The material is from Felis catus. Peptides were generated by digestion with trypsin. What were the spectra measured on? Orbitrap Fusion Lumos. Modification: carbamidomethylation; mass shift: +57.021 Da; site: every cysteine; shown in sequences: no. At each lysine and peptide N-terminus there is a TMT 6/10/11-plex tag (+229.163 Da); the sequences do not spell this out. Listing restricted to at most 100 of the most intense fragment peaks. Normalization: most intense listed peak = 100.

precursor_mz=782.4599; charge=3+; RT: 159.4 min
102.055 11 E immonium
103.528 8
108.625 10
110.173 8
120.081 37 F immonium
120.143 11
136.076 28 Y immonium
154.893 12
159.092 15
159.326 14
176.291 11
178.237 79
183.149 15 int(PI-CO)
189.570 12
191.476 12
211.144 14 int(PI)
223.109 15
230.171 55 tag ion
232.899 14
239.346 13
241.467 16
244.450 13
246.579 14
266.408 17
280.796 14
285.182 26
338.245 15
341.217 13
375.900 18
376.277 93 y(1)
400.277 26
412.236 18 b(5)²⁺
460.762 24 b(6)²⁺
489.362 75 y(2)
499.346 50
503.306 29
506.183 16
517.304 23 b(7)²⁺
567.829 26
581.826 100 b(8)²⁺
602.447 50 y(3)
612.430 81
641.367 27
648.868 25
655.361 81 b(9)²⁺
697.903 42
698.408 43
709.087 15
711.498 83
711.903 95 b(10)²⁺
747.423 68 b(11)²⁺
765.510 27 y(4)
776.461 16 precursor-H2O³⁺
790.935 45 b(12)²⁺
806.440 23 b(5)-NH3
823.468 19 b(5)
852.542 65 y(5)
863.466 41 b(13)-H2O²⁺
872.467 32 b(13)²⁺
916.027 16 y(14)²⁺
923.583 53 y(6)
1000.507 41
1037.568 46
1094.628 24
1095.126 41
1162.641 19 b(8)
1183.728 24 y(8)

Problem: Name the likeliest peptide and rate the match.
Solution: ERPPNPIEFLASYLLK
P(correct): 99%